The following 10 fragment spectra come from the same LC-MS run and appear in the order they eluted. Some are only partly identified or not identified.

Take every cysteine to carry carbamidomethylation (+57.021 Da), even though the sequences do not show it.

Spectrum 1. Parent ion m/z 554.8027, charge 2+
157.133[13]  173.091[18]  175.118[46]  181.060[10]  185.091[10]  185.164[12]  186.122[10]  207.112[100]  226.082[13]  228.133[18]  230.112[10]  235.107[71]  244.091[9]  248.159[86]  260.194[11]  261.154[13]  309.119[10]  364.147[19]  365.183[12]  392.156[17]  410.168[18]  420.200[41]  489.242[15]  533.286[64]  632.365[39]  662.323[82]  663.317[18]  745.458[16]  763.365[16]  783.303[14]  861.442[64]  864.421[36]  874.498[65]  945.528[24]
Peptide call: YAEIVRD(me)TK, probability 0.55 / YAEIVR(me)DTK, probability 0.30
Labelled peaks (first sequence):
157.133[13](?)  173.091[18](?)  175.118[46](?)  181.060[10](?)  185.091[10](?)  185.164[12](?)  186.122[10](?)  207.112[100](a2)  226.082[13](?)  228.133[18](?)  230.112[10](?)  235.107[71](b2)  244.091[9](?)  248.159[86](y2)  260.194[11](?)  261.154[13](?)  309.119[10](?)  364.147[19](b3)  365.183[12](?)  392.156[17](?)  410.168[18](?)  420.200[41](?)  489.242[15](?)  533.286[64](?)  632.365[39](y5)  662.323[82](?)  663.317[18](?)  745.458[16](y6)  763.365[16](?)  783.303[14](?)  861.442[64](b7)  864.421[36](?)  874.498[65](y7)  945.528[24](y8)

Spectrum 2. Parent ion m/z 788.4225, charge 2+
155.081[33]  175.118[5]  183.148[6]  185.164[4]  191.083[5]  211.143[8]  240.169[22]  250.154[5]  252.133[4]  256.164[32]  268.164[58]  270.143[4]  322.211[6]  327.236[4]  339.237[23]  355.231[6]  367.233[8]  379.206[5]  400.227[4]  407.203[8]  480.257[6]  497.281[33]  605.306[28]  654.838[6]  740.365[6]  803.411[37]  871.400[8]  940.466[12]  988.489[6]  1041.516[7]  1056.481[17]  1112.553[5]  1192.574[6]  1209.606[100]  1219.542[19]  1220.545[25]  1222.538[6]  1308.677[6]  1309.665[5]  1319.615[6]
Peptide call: GPIVPATHPNNVFGR, probability 0.99
Mods: none; Error: -0.8 ppm; Residues the ladder does not order: G1-P2, P9-V12, F13-G14
Labelled peaks:
155.081[33](b2)  175.118[5](y1)  183.148[6](internal PI-CO)  185.164[4](?)  191.083[5](?)  211.143[8](internal PI)  240.169[22](a3)  250.154[5](b3-H2O)  252.133[4](internal PAT-H2O)  256.164[32](?)  268.164[58](b3)  270.143[4](internal PAT)  322.211[6](?)  327.236[4](?)  339.237[23](a4)  355.231[6](?)  367.233[8](b4)  379.206[5](y3)  400.227[4](?)  407.203[8](internal PATH)  480.257[6](?)  497.281[33](?)  605.306[28](y11(2+))  654.838[6](y12(2+))  740.365[6](?)  803.411[37](y7)  871.400[8](?)  940.466[12](y8)  988.489[6](?)  1041.516[7](y9)  1056.481[17](?)  1112.553[5](y10)  1192.574[6](y11-NH3)  1209.606[100](y11)  1219.542[19](?)  1220.545[25](?)  1222.538[6](?)  1308.677[6](y12)  1309.665[5](?)  1319.615[6](?)

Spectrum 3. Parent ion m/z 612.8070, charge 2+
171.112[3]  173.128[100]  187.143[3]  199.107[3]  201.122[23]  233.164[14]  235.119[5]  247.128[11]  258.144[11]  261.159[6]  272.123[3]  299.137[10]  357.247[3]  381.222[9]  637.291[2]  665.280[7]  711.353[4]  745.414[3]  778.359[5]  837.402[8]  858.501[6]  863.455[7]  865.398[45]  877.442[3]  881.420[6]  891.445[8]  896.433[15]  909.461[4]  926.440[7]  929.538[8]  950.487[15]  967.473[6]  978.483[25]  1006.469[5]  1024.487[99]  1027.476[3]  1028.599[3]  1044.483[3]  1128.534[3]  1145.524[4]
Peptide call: TVGAGQVTEIVE with a sodium ion in place of a proton (+21.982 Da) (unlocalised), probability 0.90
Labelled peaks:
171.112[3](?)  173.128[100](a2)  187.143[3](?)  199.107[3](?)  201.122[23](b2)  233.164[14](?)  235.119[5](?)  247.128[11](y2)  258.144[11](b3)  261.159[6](?)  272.123[3](?)  299.137[10](?)  357.247[3](?)  381.222[9](?)  637.291[2](?)  665.280[7](?)  711.353[4](y6)  745.414[3](?)  778.359[5](?)  837.402[8](a9)  858.501[6](?)  863.455[7](?)  865.398[45](b9)  877.442[3](?)  881.420[6](?)  891.445[8](?)  896.433[15](y8)  909.461[4](?)  926.440[7](?)  929.538[8](?)  950.487[15](a10)  967.473[6](y9)  978.483[25](b10)  1006.469[5](y10-H2O)  1024.487[99](y10)  1027.476[3](?)  1028.599[3](?)  1044.483[3](?)  1128.534[3](?)  1145.524[4](?)

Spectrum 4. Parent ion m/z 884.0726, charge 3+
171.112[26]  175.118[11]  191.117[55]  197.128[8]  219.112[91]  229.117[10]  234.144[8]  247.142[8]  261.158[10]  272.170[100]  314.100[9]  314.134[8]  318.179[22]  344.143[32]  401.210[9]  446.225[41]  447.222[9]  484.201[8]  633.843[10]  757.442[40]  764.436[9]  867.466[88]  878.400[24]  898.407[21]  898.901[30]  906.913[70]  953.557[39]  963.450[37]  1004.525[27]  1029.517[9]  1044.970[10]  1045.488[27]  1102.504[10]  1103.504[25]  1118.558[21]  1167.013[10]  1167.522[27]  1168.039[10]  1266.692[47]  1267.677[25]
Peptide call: AFVEDYLGSNADSYNHPNAAVE(me)PR, probability 0.50
Labelled peaks:
171.112[26](internal LG)  175.118[11](y1)  191.117[55](a2)  197.128[8](?)  219.112[91](b2)  229.117[10](internal VE)  234.144[8](?)  247.142[8](internal FV)  261.158[10](?)  272.170[100](y2)  314.100[9](?)  314.134[8](?)  318.179[22](b3)  344.143[32](internal VED)  401.210[9](?)  446.225[41](?)  447.222[9](b4)  484.201[8](?)  633.843[10](?)  757.442[40](?)  764.436[9](?)  867.466[88](y8)  878.400[24](y16(2+))  898.407[21](y17-NH3(2+))  898.901[30](?)  906.913[70](y17(2+))  953.557[39](?)  963.450[37](y18(2+))  1004.525[27](y9)  1029.517[9](?)  1044.970[10](y19(2+))  1045.488[27](?)  1102.504[10](y20(2+))  1103.504[25](?)  1118.558[21](y10)  1167.013[10](y21(2+))  1167.522[27](b11)  1168.039[10](?)  1266.692[47](?)  1267.677[25](?)

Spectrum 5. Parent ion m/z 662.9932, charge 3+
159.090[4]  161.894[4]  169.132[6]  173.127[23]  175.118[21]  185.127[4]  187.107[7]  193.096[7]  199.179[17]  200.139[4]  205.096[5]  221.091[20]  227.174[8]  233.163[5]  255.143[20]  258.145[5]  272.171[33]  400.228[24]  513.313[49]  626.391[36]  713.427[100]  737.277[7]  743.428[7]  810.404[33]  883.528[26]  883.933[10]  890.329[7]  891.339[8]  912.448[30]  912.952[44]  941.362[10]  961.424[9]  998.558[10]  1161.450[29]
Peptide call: no reliable match

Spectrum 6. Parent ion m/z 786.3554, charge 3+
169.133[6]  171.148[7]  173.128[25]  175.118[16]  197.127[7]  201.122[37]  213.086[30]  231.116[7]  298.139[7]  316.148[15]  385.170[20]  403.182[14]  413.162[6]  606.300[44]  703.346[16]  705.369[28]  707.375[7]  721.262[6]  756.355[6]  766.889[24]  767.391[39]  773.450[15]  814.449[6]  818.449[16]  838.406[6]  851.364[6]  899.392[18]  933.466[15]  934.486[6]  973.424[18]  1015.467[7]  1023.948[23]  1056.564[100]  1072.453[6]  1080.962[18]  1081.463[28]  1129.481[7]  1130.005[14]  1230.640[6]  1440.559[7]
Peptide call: VPDTFGNDVCPAEDIVGTLCR with a sodium ion in place of a proton (+21.982 Da); the site is not settled, probability 0.40
Labelled peaks:
169.133[6](a2)  171.148[7](?)  173.128[25](?)  175.118[16](y1)  197.127[7](b2)  201.122[37](?)  213.086[30](?)  231.116[7](?)  298.139[7](?)  316.148[15](?)  385.170[20](?)  403.182[14](?)  413.162[6](?)  606.300[44](y5)  703.346[16](?)  705.369[28](y6)  707.375[7](?)  721.262[6](?)  756.355[6](y13(2+))  766.889[24](?)  767.391[39](?)  773.450[15](?)  814.449[6](?)  818.449[16](y7)  838.406[6](?)  851.364[6](?)  899.392[18](y16(2+))  933.466[15](y8)  934.486[6](?)  973.424[18](?)  1015.467[7](?)  1023.948[23](?)  1056.564[100](?)  1072.453[6](y19-NH3(2+))  1080.962[18](y19(2+))  1081.463[28](y19(2+) 13C)  1129.481[7](y20(2+))  1130.005[14](?)  1230.640[6](?)  1440.559[7](?)

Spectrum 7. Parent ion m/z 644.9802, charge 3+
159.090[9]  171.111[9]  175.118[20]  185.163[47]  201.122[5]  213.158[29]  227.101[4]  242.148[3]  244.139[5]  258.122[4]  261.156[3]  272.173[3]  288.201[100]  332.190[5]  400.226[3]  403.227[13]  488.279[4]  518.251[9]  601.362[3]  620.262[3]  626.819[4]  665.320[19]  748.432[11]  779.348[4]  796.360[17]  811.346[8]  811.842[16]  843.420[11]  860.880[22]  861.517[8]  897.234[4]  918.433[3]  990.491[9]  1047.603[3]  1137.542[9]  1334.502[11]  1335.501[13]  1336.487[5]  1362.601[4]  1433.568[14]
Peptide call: VLVGPEPEFFMFDDIR with a sodium ion in place of a proton (+21.982 Da) (unlocalised), probability 0.90
Labelled peaks:
159.090[9](?)  171.111[9](?)  175.118[20](y1)  185.163[47](a2)  201.122[5](?)  213.158[29](b2)  227.101[4](internal PE)  242.148[3](?)  244.139[5](?)  258.122[4](?)  261.156[3](?)  272.173[3](?)  288.201[100](y2)  332.190[5](?)  400.226[3](?)  403.227[13](y3)  488.279[4](?)  518.251[9](y4)  601.362[3](?)  620.262[3](?)  626.819[4](?)  665.320[19](y5)  748.432[11](?)  779.348[4](?)  796.360[17](y6)  811.346[8](y13(2+))  811.842[16](y13(2+) 13C)  843.420[11](b8)  860.880[22](y14(2+))  861.517[8](?)  897.234[4](?)  918.433[3](?)  990.491[9](b9)  1047.603[3](?)  1137.542[9](b10)  1334.502[11](?)  1335.501[13](?)  1336.487[5](?)  1362.601[4](?)  1433.568[14](?)

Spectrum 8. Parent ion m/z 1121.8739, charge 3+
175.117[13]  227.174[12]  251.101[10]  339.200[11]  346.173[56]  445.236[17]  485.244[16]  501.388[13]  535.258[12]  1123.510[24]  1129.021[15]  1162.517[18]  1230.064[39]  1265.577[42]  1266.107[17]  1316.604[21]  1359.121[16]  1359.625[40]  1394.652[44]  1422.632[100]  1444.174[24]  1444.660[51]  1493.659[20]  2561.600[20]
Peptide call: YSIIVASTASDAAPLQFLAPYTGTTMGEYFR with a sodium ion in place of a proton (+21.982 Da); the site is not settled, probability 0.40
Labelled peaks:
175.117[13](y1)  227.174[12](internal II)  251.101[10](b2)  339.200[11](internal PLQ)  346.173[56](b3-H2O)  445.236[17](?)  485.244[16](y3)  501.388[13](?)  535.258[12](?)  1123.510[24](?)  1129.021[15](?)  1162.517[18](y10)  1230.064[39](?)  1265.577[42](?)  1266.107[17](?)  1316.604[21](?)  1359.121[16](y25(2+))  1359.625[40](y25(2+) 13C)  1394.652[44](y26(2+))  1422.632[100](y12)  1444.174[24](y27(2+))  1444.660[51](?)  1493.659[20](y13)  2561.600[20](?)

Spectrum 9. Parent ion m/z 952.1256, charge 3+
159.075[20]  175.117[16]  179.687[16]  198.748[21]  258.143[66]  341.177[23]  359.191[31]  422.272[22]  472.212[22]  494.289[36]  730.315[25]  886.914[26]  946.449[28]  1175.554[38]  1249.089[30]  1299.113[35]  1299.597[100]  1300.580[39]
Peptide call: TGVTFSDVAGVDEAKEEFEEVVSFLK + a sodium ion in place of a proton (+21.982 Da) (site open), probability 0.40
Labelled peaks:
159.075[20](b2)  175.117[16](?)  179.687[16](?)  198.748[21](?)  258.143[66](b3)  341.177[23](b4-H2O)  359.191[31](b4)  422.272[22](?)  472.212[22](?)  494.289[36](y4)  730.315[25](b7)  886.914[26](?)  946.449[28](p-NH3(3+))  1175.554[38](?)  1249.089[30](?)  1299.113[35](y23(2+))  1299.597[100](?)  1300.580[39](b13)

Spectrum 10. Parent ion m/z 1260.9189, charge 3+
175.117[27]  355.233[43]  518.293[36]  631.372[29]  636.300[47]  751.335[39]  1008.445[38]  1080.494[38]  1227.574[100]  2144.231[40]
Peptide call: QLLYIPTGDGSDGVSFLDAADEAAFFAWADGEGFAR isolated at M+1, probability 0.60
Labelled peaks:
175.117[27](y1)  355.233[43](b3)  518.293[36](b4)  631.372[29](b5)  636.300[47](y6)  751.335[39](y7)  1008.445[38](y9)  1080.494[38](?)  1227.574[100](?)  2144.231[40](?)

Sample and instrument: The sample was digested using trypsin. The instrument was Q Exactive.